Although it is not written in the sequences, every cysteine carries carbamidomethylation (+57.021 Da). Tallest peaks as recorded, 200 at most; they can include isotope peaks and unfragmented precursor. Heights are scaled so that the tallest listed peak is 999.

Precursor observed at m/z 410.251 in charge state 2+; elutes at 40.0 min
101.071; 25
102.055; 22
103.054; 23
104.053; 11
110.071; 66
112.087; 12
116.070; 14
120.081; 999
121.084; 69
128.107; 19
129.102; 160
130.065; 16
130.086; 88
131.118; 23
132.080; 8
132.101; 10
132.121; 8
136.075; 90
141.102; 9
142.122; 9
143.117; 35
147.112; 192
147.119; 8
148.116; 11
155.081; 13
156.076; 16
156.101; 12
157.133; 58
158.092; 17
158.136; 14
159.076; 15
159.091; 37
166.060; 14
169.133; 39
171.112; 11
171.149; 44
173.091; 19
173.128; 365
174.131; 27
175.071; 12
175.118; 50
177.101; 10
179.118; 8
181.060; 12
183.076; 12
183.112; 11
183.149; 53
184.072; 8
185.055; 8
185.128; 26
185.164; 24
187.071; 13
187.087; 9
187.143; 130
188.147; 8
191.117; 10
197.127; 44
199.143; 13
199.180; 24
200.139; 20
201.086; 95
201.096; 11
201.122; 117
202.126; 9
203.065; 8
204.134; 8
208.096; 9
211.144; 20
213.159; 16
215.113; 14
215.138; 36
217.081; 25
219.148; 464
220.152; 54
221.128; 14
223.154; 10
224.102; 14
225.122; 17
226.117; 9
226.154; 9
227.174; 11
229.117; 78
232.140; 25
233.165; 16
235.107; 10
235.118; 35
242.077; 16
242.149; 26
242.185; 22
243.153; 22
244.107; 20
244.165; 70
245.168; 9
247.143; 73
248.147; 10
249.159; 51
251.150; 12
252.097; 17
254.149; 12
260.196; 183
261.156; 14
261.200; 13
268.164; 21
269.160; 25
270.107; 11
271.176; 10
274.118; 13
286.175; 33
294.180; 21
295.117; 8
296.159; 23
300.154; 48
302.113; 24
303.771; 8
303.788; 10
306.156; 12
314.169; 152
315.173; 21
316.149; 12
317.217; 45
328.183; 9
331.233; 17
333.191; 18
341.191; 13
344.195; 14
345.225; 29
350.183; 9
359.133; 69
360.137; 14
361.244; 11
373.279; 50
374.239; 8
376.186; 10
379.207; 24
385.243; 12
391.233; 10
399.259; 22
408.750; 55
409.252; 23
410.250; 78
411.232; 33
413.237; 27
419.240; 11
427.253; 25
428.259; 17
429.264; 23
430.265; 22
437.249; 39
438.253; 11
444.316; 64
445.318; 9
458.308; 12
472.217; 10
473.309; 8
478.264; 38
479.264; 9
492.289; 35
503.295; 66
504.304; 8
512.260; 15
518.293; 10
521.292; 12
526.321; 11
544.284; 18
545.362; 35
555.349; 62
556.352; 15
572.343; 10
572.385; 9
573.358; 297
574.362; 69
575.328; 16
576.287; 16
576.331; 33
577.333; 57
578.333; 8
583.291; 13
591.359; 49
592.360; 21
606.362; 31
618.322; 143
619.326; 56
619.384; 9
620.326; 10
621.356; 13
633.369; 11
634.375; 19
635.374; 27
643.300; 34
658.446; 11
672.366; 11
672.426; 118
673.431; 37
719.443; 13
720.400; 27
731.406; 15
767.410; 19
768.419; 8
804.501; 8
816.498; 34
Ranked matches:
  FVEALLK (confident)
Molecular formula: C40H66N8O10; Backbone bonds with an ion: 6 of 6; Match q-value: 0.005; Protein: Endoplasmin-like (LOC116304863, A0A6P8IX34); Position in protein: 590-596; Measured neutral mass: 818.487 Da; Cleavage: one end was not made by the enzyme
Ion assignments: 102.06: E immonium | 120.08: F immonium | 121.08: F immonium isotope | 129.10: y1-H2O | 130.09: y1-NH3 | 147.11: y1 | 148.12: y1 isotope | 157.13: AL-CO internal | 158.14: AL-CO internal isotope | 173.09: EA-CO internal | 183.08: EA-H2O internal | 185.13: AL internal | 199.18: LL-CO internal | 201.09: EA internal | 201.12: VE-CO internal | 202.13: VE-CO internal isotope | 219.15: a2 | 220.15: a2 isotope | 227.17: LL internal | 229.12: VE internal | 242.19: y2-H2O | 247.14: b2 | 248.15: b2 isotope | 260.20: y2 | 261.20: y2 isotope | 296.16: EAL-H2O internal | 300.15: VEA internal | 314.17: EAL internal | 315.17: EAL internal isotope | 373.28: y3 | 376.19: b3 | 410.25: precursor^2+ | 413.24: VEAL internal | 427.25: EALL internal | 444.32: y4 | 445.32: y4 isotope | 555.35: y5-H2O | 556.35: y5-H2O isotope | 573.36: y5 | 574.36: y5 isotope | 672.43: y6 | 673.43: y6 isotope

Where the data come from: The sample was prepared from Actinia fragacea. Experimental condition: extract: SDT buffer protein extract, trypsin digest. Digestion protease: trypsin. Which instrument and fragmentation? Q Exactive HF and HCD.